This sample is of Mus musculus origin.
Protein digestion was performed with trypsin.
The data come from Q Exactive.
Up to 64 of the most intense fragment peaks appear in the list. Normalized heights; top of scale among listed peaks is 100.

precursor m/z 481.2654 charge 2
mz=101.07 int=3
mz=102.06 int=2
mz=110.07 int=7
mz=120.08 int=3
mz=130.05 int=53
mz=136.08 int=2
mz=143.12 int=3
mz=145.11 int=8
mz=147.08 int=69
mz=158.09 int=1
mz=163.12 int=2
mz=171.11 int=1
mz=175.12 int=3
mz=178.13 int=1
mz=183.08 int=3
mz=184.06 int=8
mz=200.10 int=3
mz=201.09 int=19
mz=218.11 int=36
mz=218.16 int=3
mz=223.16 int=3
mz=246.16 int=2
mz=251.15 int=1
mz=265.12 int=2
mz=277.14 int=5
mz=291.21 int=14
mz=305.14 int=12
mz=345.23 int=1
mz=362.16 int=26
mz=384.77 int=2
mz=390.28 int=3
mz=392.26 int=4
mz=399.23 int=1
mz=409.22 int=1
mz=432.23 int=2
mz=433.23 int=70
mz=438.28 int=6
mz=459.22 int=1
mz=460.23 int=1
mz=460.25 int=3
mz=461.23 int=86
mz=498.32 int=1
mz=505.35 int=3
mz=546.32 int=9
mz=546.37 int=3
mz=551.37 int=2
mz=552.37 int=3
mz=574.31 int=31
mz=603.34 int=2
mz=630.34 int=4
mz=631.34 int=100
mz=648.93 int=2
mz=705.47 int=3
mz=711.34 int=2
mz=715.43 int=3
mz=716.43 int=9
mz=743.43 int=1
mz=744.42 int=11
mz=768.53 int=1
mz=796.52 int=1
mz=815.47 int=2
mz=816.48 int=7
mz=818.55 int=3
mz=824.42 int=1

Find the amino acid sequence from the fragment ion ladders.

The precursor sits at m/z 481.2654 with charge 2+, so the neutral mass is 960.516 Da.

b series read N-terminus first; origin at a proton (1.007):
b1 305.14: +304.13 = C(+57.02) with the terminal +144.10
b2 362.16: +57.02 = G
b3 461.23: +99.07 = V
b4 574.31: +113.08 = L/I
b5 631.34: +57.03 = G
b6 744.42: +113.08 = L/I
b7 815.47: +71.05 = A
MH+ less water exceeds the last b ion by 128.04, corresponding to Q

Result: (+144.10)-C(+57.02)GVIGIAQ, 960.518 Da (calculated). These steps cannot tell L from I.

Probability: 99%
Assignments: immonium Q 101.07, y1-NH3 130.05, IG-CO internal 143.12, tag ion 145.11, y1 147.08, IG internal 171.11, y2-H2O 200.10, y2-NH3 201.09, y2 218.11, a1 277.14, b1 305.14, b2 362.16, a3 433.23, b3 461.23, a4 546.32, b4 574.31, a5 603.34, b5 631.34, a6 716.43, b6 744.42, b7 815.47